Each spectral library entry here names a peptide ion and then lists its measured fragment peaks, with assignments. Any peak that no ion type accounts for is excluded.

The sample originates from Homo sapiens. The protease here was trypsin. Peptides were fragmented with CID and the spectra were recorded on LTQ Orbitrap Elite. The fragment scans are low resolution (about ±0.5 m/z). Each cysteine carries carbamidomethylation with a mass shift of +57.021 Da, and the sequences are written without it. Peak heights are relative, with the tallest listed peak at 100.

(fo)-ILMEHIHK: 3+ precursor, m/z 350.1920
397.84;100[y6 2+] 303.30;39[y7 3+]
454.40;30[y7 2+] 332.28;13[y5 2+]
344.27;11[p-H2O 3+] 255.18;8[b2]
388.84;7[y6-H2O 2+] 323.33;4[y5-H2O 2+]
445.42;2[y7-H2O 2+]
Probability correct: 85%